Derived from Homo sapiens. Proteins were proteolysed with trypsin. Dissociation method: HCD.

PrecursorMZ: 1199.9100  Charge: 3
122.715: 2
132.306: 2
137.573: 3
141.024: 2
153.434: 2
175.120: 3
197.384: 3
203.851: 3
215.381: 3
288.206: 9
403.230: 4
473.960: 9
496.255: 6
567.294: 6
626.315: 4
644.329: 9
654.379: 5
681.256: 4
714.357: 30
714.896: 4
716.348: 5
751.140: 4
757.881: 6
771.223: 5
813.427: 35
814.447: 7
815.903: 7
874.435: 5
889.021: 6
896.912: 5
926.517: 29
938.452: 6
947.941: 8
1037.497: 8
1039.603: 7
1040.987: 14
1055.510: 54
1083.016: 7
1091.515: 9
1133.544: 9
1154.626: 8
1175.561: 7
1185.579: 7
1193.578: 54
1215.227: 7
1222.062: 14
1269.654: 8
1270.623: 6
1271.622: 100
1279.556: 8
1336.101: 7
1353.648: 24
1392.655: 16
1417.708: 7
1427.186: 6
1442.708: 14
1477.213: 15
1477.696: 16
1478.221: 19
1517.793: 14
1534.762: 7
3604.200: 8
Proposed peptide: EASDKLTFYPPHQDYTWTFDDIIVFAFSSR selected as M+1
Reliability: high
Formula: C169H234N38O50
Calculated monoisotopic mass: 3595.6936 Da
Matched intensity: 63%
Bonds covered: 14 of 29
From protein: Procollagen galactosyltransferase 2 (COLGALT2, Q8IYK4)
Neutral mass: 3596.708 Da (M+1 peak)
Stretches of unproven order: E1-L6, T7-Y9, P10-Q13, D14-Y15, T16-W17, T18-F19, F27-S29
Ion assignments:
- 175.120: y1+
- 496.255: y4+
- 567.294: y5+
- 626.315: b6-H2O+
- 644.329: b6+
- 714.357: y6+
- 757.881: b13++
- 813.427: y7+
- 874.435: b8-H2O+
- 896.912: b15++
- 926.517: y8+
- 938.452: b16-H2O++
- 1037.497: b9-H2O+
- 1039.603: y9+
- 1055.510: b9+
- 1154.626: y10+
- 1193.578: prec-H2O+++
- 1222.062: b20++
- 1269.654: y11+
- 1271.622: y21++
- 1279.556: b21++
- 1336.101: b22++
- 1392.655: b23++
- 1477.213: y24++
- 1517.793: y13+